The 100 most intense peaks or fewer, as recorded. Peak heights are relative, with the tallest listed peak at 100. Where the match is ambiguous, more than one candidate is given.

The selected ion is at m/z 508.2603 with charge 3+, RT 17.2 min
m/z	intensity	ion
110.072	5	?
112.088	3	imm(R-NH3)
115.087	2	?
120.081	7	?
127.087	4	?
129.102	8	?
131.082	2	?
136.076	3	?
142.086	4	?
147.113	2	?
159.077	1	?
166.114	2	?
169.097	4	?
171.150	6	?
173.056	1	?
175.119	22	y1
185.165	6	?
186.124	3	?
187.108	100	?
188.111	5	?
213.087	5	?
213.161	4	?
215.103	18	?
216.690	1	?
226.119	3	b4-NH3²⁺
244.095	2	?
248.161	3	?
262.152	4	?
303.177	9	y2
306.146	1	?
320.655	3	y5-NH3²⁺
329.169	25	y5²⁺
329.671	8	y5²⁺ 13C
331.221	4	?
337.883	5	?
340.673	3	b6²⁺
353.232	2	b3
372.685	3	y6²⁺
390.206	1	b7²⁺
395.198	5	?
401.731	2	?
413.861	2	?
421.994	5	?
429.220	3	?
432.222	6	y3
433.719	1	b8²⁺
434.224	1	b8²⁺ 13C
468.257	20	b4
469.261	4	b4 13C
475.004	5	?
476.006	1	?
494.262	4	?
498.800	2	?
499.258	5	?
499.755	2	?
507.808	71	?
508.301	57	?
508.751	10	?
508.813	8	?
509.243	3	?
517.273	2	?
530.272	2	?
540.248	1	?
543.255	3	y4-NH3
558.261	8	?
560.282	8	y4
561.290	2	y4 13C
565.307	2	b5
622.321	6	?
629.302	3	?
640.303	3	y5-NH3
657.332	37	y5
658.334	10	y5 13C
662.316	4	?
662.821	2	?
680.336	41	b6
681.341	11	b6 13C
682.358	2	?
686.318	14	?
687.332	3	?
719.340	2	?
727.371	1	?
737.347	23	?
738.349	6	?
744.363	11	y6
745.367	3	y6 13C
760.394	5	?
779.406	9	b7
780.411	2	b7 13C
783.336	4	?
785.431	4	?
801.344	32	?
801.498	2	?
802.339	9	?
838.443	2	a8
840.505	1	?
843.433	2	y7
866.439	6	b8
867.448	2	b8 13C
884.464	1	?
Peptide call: RPVDPDVSPQEQR 99%
Chemical formula: C63H103N21O23 | Calculated mass: 1521.7536 Da | Intensity explained: 33% | Backbone bonds with an ion: 10 of 12 | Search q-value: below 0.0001 | Organism: Frankia alni | Neutral mass: 1521.759 Da
Probably mixed in: DVDGAYM(ox)TK (2+), giving y1 147.11, b2 215.10, y2 248.16, y3 395.20, y4 558.26, y6 686.32, y7 801.34

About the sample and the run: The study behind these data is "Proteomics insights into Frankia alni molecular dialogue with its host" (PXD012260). Sample: Frankia alni ACN14a. Recorded for this sample: strain: ACN14a. Peptides were produced with trypsin as the protease. Acquired on Q Exactive.